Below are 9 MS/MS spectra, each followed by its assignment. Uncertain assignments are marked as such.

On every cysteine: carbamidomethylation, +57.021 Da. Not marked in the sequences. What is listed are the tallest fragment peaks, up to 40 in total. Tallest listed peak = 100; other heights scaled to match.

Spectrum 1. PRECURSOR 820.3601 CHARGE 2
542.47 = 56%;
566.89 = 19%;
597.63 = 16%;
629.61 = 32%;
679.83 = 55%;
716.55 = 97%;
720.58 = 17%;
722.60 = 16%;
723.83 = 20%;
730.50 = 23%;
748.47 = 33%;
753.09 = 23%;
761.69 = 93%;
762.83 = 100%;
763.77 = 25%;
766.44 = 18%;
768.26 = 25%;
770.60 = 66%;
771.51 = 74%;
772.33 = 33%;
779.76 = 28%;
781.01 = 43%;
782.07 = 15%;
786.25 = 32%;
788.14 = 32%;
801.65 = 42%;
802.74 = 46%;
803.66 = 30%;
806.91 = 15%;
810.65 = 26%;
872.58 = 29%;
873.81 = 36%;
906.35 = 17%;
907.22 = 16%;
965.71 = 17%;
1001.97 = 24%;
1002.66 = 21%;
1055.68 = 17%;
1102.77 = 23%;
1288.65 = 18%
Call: S(+79.97)PSWTEGVSSPAAQR (probable, 85%); SPS(+79.97)WTEGVSSPAAQR (outside chance, 10%)
What each peak is, taking the likeliest candidate:
ion	m/z
y7	716.55
prec-H3PO4^2	771.51
y5	542.47
y6	629.61
y9	872.58
b6	768.26
y11	1102.77
y12	1288.65
b8-H2O	906.35

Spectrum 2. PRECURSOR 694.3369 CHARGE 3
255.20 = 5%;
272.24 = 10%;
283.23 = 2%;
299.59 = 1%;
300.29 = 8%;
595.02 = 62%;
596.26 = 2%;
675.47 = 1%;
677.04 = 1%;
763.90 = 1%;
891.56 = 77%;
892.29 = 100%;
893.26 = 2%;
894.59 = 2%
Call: unidentified

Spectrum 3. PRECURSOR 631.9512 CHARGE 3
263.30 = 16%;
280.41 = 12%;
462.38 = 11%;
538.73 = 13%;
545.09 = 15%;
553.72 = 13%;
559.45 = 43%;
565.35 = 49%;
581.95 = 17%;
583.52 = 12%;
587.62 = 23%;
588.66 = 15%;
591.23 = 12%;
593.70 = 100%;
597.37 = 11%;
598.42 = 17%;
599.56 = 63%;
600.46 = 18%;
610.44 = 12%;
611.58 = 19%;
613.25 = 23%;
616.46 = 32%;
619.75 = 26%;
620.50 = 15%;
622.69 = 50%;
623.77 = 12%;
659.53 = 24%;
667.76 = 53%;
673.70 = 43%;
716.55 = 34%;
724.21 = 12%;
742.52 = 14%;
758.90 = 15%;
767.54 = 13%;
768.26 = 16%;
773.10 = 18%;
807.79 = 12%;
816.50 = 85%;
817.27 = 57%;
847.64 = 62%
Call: FDSINS(+79.97)SKDFGGPSLSR (uncertain, 55%); FDSINSS(+79.97)KDFGGPSLSR (uncertain, 40%)
What each peak is, taking the likeliest candidate:
ion	m/z
y15^2	816.50
prec-H3PO4^3	599.56
y5	559.45
y7	673.70
y13^2	716.55
y6	616.46
b12-H3PO4^2	619.75
y12^2 or b12-H2O^2	659.53
b10^2	611.58
y14^2	773.10
y6-H2O	598.42
b15-H3PO4^2	768.26
b2	263.30
y12-H3PO4^2	610.44
y14-H3PO4^2	724.21
b11-H3PO4^2	591.23
y4	462.38

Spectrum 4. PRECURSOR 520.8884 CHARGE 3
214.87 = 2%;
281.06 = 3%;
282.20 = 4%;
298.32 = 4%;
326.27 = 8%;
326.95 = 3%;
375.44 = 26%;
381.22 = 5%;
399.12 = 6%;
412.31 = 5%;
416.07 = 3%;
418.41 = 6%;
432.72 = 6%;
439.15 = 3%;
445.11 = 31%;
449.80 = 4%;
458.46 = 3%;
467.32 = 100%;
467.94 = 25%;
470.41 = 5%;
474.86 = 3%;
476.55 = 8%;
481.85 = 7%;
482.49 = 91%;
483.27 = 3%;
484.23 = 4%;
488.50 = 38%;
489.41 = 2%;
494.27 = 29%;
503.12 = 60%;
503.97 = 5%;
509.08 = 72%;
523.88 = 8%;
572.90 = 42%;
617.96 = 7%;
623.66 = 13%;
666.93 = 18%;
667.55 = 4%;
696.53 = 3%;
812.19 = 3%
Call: EVSTLS(+79.97)DPGS(+79.97)PRR (probable, 95%)
What each peak is:
ion	m/z
y8-H3PO4^2	467.32
y9^2	572.90
prec-H3PO4^3	488.50
y11^3	445.11
y6^2	375.44
y11^2	666.93
y10^2	623.66
y9-H3PO4^2	523.88
y6-H3PO4^2	326.27
y11-H3PO4^2	617.96
y7^2	432.72
b4-H2O	399.12
b7	812.19

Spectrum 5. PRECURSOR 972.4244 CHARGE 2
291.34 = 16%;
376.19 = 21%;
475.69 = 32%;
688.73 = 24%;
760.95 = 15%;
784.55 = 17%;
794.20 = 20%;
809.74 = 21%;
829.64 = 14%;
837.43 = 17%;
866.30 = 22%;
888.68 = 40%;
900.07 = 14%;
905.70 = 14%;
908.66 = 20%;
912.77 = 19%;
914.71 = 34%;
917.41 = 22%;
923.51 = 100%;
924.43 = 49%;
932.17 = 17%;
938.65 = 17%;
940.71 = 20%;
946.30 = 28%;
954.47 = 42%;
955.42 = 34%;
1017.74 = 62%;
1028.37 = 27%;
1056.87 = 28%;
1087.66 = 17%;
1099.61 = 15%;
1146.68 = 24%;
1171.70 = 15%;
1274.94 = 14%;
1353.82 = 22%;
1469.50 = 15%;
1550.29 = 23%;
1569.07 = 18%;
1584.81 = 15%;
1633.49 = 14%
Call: no peptide assigned

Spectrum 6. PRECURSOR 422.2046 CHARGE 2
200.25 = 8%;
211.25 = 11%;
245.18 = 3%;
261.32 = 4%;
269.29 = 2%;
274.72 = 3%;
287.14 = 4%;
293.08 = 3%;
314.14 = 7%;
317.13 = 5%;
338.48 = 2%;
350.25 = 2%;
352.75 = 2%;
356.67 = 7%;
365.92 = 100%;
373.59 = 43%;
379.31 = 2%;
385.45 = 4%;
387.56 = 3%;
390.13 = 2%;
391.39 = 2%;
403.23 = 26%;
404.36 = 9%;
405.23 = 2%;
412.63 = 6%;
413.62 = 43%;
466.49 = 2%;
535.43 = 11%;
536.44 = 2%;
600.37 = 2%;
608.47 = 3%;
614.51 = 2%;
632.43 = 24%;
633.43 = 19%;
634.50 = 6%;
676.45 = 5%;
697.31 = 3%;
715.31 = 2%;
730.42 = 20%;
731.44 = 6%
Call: LPS(+79.97)FTAK (favoured, 80%)
What each peak is:
ion	m/z
y6^2	365.92
prec-H3PO4^2	373.59
prec-H2O^2	413.62
y6-H3PO4	632.43
y6	730.42
b2	211.25
y5-H3PO4	535.43
y2-H2O	200.25
y6 13C	731.44
b6	697.31
b5-H2O	608.47
y4	466.49
a3	350.25
y5-H3PO4 13C	536.44

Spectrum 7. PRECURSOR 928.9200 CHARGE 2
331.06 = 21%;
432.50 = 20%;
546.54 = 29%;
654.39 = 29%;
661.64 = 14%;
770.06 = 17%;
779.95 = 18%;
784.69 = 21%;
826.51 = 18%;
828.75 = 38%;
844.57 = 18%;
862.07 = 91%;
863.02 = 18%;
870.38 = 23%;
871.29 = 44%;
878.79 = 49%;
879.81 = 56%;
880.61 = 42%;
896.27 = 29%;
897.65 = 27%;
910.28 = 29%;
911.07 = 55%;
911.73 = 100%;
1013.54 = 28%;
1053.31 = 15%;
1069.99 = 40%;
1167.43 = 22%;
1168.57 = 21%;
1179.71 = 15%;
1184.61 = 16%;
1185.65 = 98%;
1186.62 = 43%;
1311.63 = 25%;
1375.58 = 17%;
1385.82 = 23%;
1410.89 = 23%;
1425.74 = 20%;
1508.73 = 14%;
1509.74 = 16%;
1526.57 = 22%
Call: TVAAETVN(+0.98)GSS(+79.97)NVNTPSK (uncertain, 60%); TVAAETVN(+0.98)GS(+79.97)SNVNTPSK (outside chance, 35%)
What each peak is, taking the likeliest candidate:
ion	m/z
y11	1185.65
prec-H3PO4^2	879.81
y17^2	878.79
y16^2 or y8-H3PO4	828.75
b7-H2O	654.39
y5	546.54
y9	1013.54
b13	1311.63
y13	1385.82
b15	1526.57
y3	331.06
b14	1425.74
y4	432.50
y16-H3PO4^2	779.95
b9-H2O	826.51
b9	844.57
a12	1184.61
b15-NH3	1509.74
b15-H2O	1508.73

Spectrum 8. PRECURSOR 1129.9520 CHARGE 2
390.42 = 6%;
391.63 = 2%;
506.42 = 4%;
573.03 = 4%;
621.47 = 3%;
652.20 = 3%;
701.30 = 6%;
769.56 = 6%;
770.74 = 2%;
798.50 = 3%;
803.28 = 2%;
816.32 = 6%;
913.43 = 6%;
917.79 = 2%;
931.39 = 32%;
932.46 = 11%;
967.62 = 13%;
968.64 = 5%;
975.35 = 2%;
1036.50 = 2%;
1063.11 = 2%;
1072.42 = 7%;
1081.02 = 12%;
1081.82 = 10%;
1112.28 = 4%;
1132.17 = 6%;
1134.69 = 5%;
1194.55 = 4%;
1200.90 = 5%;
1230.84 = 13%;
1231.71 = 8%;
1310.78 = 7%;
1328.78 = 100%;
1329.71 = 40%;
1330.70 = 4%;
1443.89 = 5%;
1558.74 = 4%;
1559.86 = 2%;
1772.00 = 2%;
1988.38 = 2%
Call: FYDFQDDPPS(+79.97)PTSEYGSAR (probable, 95%)
What each peak is:
ion	m/z
y12	1328.78
y12 13C	1329.71
b7	931.39
y12-H3PO4	1230.84
y9	967.62
prec-H3PO4^2	1081.02
b7 13C	932.46
y12-H2O	1310.78
b5	701.30
b7-H2O	913.43
b6	816.32
y7	769.56
y4	390.42
y9 13C	968.64
y10	1134.69
y13	1443.89
b10-H3PO4	1194.55
y14	1558.74
b6-H2O	798.50
b15-H3PO4	1772.00
y7 13C	770.74
y17^2	975.35
y16^2	917.79
y10-H3PO4	1036.50

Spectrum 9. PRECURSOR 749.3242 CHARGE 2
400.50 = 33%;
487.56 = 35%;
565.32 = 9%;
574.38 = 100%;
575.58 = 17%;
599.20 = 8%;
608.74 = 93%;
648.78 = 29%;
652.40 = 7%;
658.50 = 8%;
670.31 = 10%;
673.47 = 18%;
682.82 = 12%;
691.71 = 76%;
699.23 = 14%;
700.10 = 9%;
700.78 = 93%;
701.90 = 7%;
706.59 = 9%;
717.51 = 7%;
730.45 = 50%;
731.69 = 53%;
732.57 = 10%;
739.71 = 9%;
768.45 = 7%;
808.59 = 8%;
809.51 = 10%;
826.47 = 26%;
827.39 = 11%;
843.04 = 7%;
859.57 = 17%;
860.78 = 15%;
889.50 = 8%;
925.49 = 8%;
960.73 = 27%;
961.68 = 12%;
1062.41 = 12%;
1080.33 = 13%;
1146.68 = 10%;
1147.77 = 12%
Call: S(+79.97)PSWTEGVSSPAGR (favoured, 80%); SPS(+79.97)WTEGVSSPAGR (outside chance, 15%)
What each peak is, taking the likeliest candidate:
ion	m/z
y6	574.38
prec-H3PO4^2	700.78
y8	730.45
y5	487.56
y4	400.50
y10	960.73
b8-H3PO4	826.47
y7	673.47
y9	859.57
y10 13C	961.68
b8-H3PO4 13C	827.39
b6-H3PO4	670.31
y11	1146.68
b6	768.45

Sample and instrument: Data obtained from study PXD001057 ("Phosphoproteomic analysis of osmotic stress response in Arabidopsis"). Sample species: Arabidopsis thaliana. Spectra were acquired on LTQ Orbitrap. The fragment scans are low resolution (about ±0.5 m/z).